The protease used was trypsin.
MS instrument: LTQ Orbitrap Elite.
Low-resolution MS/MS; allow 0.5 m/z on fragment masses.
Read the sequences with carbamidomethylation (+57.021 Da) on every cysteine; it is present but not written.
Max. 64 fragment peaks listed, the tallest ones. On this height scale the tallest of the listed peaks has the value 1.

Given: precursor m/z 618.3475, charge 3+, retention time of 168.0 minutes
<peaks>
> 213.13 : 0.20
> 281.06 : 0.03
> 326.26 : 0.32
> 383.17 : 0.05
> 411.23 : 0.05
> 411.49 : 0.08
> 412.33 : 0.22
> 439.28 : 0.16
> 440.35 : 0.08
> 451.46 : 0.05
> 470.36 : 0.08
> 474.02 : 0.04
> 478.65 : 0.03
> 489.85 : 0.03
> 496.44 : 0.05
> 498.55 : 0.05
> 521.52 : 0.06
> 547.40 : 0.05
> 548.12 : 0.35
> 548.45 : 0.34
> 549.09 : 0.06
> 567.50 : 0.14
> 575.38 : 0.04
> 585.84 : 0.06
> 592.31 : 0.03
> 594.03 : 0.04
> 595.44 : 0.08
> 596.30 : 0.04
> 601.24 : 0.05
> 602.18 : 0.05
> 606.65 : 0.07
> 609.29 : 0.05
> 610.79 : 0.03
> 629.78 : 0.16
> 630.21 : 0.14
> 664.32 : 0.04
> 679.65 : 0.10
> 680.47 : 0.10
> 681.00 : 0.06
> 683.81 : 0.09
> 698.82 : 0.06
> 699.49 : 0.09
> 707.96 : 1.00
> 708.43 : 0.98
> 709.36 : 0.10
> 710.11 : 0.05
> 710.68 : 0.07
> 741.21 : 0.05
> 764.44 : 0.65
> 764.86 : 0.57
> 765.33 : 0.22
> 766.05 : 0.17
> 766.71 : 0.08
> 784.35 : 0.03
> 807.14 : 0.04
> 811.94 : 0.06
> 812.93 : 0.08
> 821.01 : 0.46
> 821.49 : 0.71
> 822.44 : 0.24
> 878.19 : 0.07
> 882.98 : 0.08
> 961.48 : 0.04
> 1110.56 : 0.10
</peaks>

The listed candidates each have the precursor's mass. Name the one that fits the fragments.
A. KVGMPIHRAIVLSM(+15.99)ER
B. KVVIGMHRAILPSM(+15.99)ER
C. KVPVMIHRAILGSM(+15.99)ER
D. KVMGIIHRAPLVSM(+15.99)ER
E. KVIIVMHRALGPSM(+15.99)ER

C.

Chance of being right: 95%
Fragment matches: b4(2+) = 213.13, y7(2+) = 411.49, y5 = 595.44, y5 iso1 = 596.30, b11(2+) = 629.78, y6 = 708.43, y6 iso1 = 709.36, y13(2+) = 764.86, b14-H2O(2+) = 766.71, y7 = 821.49, y7 iso1 = 822.44, b8 = 961.48